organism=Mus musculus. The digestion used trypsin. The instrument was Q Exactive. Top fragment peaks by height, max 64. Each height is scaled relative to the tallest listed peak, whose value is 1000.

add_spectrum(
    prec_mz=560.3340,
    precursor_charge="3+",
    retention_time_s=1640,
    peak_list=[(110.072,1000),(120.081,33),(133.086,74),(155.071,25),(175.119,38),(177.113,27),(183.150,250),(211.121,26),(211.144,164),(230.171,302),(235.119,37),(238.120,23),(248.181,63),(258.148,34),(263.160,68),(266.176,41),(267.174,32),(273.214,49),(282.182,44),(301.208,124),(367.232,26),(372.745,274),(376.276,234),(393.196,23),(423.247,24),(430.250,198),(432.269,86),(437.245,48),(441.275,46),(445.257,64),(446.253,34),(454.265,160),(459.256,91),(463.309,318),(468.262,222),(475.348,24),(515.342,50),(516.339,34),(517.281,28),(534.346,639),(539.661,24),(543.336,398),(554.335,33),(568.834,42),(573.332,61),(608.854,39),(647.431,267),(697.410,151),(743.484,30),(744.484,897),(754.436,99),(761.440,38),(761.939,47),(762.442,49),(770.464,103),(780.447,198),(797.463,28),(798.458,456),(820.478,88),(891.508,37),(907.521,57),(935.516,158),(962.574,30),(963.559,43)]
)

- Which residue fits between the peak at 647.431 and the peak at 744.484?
  With a residue mass of 97.053, proline (P) matches the gap of 97.053.

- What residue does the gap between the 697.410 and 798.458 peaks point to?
  It works out to 101.048, which fits threonine (T) (residue mass 101.048).

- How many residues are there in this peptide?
  Residue count: 12.

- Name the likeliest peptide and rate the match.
  [+229.1629]-AELPGTHPLASK[+229.1629] (0.99)

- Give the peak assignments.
  110.072 (imm. H), 744.484 (y5), 534.346 (y3), 798.458 (b6), 543.336 (b3), 463.309 (y2), 230.171 (tag ion), 372.745 (y5^2), 647.431 (y4), 183.150 (internal LP-CO), 376.276 (y1), 468.262 (b7^2), 430.250 (b2), 780.447 (b6-H2O), 211.144 (internal LP), 935.516 (b7), 697.410 (b5), 301.208 (b1), 770.464 (a6), 459.256 (b7-H2O^2), 432.269 (y6-H2O^2), 573.332 (b9^2), 907.521 (a7), 515.342 (a3), 273.214 (a1), 441.275 (y6^2), 282.182 (internal PLA), 568.834 (y9^2), 608.854 (b10^2), 235.119 (internal HP), 516.339 (y3-H2O), 554.335 (p-H2O^3)

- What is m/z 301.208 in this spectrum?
  Ion b1 is the peak at m/z 301.208: the first residue (A), charge 1+.

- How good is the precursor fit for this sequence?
  The deviation from the calculated m/z of 560.3346 is -1.1 ppm.

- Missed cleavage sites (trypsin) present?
  No, none.